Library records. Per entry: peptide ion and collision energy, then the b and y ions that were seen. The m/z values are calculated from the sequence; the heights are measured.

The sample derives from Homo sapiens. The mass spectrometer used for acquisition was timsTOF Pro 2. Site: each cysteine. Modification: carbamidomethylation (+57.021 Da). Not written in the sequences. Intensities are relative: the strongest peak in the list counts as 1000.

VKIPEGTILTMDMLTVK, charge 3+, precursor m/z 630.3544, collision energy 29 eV
(246.181,510) [y(2)]
(341.255,808) [b(3)]
(347.229,250) [y(3)]
(363.213,221) [b(7)++]
(419.214,404) [y(7)++]
(460.313,356) [y(4)]
(469.738,442) [y(8)++]
(476.297,125) [b(9)++]
(526.821,510) [b(10)++]
(591.353,404) [y(5)]
(624.372,404) [b(6)]
(706.380,250) [y(6)]
(725.419,202) [b(7)]
(822.441,96) [b(15)++]
(831.446,212) [y(15)++]
(837.421,1000) [y(7)]
(838.503,240) [b(8)]
(938.469,500) [y(8)]
(951.587,250) [b(9)]
(1051.553,221) [y(9)]

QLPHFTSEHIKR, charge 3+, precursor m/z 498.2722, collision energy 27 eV
(277.182,527) [y(4)++]
(303.214,472) [y(2)]
(416.298,835) [y(3)]
(435.743,813) [y(7)++]
(509.277,967) [y(8)++]
(553.357,517) [y(4)]
(577.807,956) [y(9)++]
(626.333,1000) [y(10)++]
(682.399,132) [y(5)]
(769.432,428) [y(6)]
(870.479,396) [y(7)]
(1017.548,406) [y(8)]

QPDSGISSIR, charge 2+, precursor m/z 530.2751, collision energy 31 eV
(288.203,110) [y(2)]
(375.235,115) [y(3)]
(462.267,1000) [y(4)]
(575.351,285) [y(5)]
(632.373,465) [y(6)]
(719.405,290) [y(7)]
(834.432,295) [y(8)]

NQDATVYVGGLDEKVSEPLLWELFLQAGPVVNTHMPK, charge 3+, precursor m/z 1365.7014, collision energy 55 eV
(530.221,1000) [b(5)]
(727.356,316) [y(6)]
(1150.604,127) [y(11)]
(1233.575,532) [b(12)]
(1278.662,127) [y(12)]
(1367.243,367) [y(24)++]

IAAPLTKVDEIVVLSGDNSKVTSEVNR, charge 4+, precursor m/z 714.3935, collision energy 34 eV
(256.166,578) [b(3)]
(289.162,128) [y(2)]
(353.218,239) [b(4)]
(388.230,349) [y(3)]
(466.762,752) [y(8)++]
(517.273,303) [y(4)]
(519.795,404) [b(10)++]
(567.299,202) [y(10)++]
(567.350,193) [b(6)]
(576.337,826) [b(11)++]
(604.305,449) [y(5)]
(624.813,220) [y(11)++]
(625.871,339) [b(12)++]
(653.323,761) [y(12)++]
(675.406,220) [b(13)++]
(695.445,468) [b(7)]
(696.839,1000) [y(13)++]
(705.353,275) [y(6)]
(753.381,835) [y(14)++]
(802.916,752) [y(15)++]
(804.421,642) [y(7)]
(852.450,449) [y(16)++]
(861.488,330) [b(17)++]
(908.992,642) [y(17)++]
(909.540,495) [b(9)]
(932.516,193) [y(8)]
(973.513,239) [y(18)++]
(1019.548,239) [y(9)]
(1031.027,248) [y(19)++]
(1038.583,239) [b(10)]
(1080.561,413) [y(20)++]
(1133.591,202) [y(10)]
(1144.608,110) [y(21)++]
(1151.667,468) [b(11)]
(1250.735,220) [b(12)]
(1305.639,193) [y(12)]
(1392.671,239) [y(13)]
(1505.755,92) [y(14)]

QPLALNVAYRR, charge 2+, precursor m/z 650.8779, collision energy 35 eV
(339.203,894) [b(3)]
(565.320,532) [y(4)]
(664.389,532) [y(5)]
(778.432,575) [y(6)]
(962.553,958) [y(8)]
(1075.637,1000) [y(9)]
(1126.637,596) [b(10)]